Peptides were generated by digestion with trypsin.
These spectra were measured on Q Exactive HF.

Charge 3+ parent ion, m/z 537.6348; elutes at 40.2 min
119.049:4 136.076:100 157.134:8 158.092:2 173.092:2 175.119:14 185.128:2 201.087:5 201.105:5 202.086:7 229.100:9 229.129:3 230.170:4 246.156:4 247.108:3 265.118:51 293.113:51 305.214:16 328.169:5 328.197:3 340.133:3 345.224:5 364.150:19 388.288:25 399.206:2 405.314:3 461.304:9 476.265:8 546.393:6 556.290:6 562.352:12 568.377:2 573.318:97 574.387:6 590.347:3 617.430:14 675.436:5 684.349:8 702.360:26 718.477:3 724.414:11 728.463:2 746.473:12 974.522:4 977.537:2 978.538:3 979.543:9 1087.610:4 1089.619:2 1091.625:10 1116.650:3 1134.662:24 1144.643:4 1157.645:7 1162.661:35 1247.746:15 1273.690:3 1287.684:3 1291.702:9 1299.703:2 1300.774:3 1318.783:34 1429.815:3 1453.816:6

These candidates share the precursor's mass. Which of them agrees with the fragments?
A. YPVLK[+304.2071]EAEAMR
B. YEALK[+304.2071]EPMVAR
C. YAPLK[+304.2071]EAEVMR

YEALK[+304.2071]EPMVAR, labeled B. b and y ions matched: 2 for A, 12 for B and 2 for C.

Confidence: 0.99
Fragment ions: 175.119 -> y1, 246.156 -> y2, 345.224 -> y3, 476.265 -> y4, 573.318 -> y5, 702.360 -> y6, 1134.662 -> y7, 1247.746 -> y8, 1318.783 -> y9, 724.414 -> y10^2, 293.113 -> b2, 364.150 -> b3, 158.092 -> y1-17, 229.129 -> y2-17, 328.197 -> y3-17, 556.290 -> y5-17, 684.349 -> y6-18, 1116.650 -> y7-18, 1300.774 -> y9-18, 1429.815 -> y10-18, 265.118 -> a2, 157.134 -> int(AL-28), 173.092 -> int(EA-28), 185.128 -> int(AL), 201.087 -> int(EA), 201.105 -> int(PM-28), 229.100 -> int(PM), 328.169 -> int(PMV), 399.206 -> int(PMVA), 546.393 -> int(LK[+304.2071]), 562.352 -> int(K[+304.2071]E), 617.430 -> int(ALK[+304.2071]), 675.436 -> int(LK[+304.2071]E), 746.473 -> int(EALK[+304.2071]), 136.076 -> immonium Y, 305.214 -> whole tag